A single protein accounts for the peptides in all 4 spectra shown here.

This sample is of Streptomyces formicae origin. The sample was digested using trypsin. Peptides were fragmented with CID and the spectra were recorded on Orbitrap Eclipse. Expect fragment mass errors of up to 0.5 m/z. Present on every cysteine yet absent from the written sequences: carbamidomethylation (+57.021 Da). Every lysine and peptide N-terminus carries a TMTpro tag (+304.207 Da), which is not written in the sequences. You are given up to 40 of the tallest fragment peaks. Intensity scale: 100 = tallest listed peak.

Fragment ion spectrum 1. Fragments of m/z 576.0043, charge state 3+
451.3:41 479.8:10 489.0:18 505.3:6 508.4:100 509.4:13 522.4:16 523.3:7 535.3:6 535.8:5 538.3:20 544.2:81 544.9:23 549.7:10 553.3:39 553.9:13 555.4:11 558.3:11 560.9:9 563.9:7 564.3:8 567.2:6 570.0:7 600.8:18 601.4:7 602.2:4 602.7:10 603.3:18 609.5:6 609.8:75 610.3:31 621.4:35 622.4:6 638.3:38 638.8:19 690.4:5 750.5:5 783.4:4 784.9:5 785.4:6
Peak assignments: {"y_1": 451.3, "y_2": 508.4, "y_3": 621.4, "y_4": 750.5, "b_3": 603.3, "b_4": 690.4, "b_7 2+": 489.0, "b_8 2+": 553.3, "b_9 2+": 609.8, "b_10 2+": 638.3, "b_7-H2O 2+": 479.8, "b_9-H2O 2+": 600.8, "y_2 isotope": 509.4, "y_3 isotope": 622.4}
Potential peptides:
- ANISQGTELGK, 99%

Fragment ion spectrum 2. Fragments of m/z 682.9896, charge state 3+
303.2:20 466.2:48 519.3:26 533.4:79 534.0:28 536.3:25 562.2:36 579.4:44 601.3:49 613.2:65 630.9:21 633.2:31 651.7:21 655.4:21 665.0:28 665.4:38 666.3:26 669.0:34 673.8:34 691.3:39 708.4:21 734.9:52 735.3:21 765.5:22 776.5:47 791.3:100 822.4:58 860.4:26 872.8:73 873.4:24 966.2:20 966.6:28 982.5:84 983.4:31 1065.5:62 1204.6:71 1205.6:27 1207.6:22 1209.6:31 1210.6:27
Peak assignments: {"y_2": 303.2, "y_3": 466.2, "y_4": 579.4, "y_5": 708.4, "y_6": 765.5, "y_7": 822.4, "y_8": 982.5, "b_4": 691.3, "b_7": 1065.5, "b_7 2+": 533.4, "b_8 2+": 613.2, "b_11 2+": 734.9, "b_12 2+": 791.3, "b_13 2+": 872.8, "y_8 isotope": 983.4}
Potential peptides:
- TEGVCDVCGGELYQR, 99%

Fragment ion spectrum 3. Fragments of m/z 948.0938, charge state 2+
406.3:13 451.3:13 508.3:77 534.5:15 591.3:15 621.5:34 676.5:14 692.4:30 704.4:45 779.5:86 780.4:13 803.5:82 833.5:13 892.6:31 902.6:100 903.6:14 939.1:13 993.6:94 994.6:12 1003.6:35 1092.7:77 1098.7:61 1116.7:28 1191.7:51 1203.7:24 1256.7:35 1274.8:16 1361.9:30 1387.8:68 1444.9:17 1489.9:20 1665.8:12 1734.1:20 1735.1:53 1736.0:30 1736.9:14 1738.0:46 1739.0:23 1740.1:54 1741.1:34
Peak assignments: {"y_1": 451.3, "y_2": 508.3, "y_3": 621.5, "y_4": 692.4, "y_5": 779.5, "y_6": 892.6, "y_7": 993.6, "y_8": 1092.7, "y_9": 1191.7, "y_11": 1361.9, "y_12": 1489.9, "b_1": 406.3, "b_2": 534.5, "b_3": 591.3, "b_4": 704.4, "b_5": 803.5, "b_6": 902.6, "b_7": 1003.6, "b_8": 1116.7, "b_9": 1203.7, "b_10": 1274.8, "b_11": 1387.8, "b_12": 1444.9, "b_8-H2O": 1098.7, "b_10-H2O": 1256.7, "a_4": 676.5, "parent-H2O 2+": 939.1, "y_5 isotope": 780.4, "b_6 isotope": 903.6, "y_7 isotope": 994.6}
Potential peptides:
- TQGLVVTISALGK, 99%

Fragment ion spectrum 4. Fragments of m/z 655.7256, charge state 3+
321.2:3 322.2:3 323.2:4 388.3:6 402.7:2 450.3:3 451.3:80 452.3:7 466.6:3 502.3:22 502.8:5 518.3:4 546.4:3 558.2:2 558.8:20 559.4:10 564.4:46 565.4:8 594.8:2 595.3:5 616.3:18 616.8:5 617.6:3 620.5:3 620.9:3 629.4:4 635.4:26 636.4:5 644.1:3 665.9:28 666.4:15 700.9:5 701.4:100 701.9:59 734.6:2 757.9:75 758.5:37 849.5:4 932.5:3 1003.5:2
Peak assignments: {"y_1": 451.3, "y_2": 564.4, "y_3": 635.4, "y_4": 734.6, "y_5": 849.5, "b_2": 518.3, "b_6": 932.5, "b_7": 1003.5, "b_7 2+": 502.3, "b_8 2+": 558.8, "b_9 2+": 616.3, "b_10 2+": 665.9, "b_11 2+": 701.4, "b_12 2+": 757.9, "y_2-H2O": 546.4, "y_1 isotope": 452.3, "y_2 isotope": 565.4, "y_3 isotope": 636.4}
Potential peptides:
- NVSQAQALDVALK, 99%

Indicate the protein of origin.
Adenylate kinase (adk, A0A291QEC6).

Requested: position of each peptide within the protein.
ANISQGTELGK (37-47), NVSQAQALDVALK (89-101), TEGVCDVCGGELYQR (147-161), TQGLVVTISALGK (189-201).

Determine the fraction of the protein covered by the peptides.
52/217 residues (24%).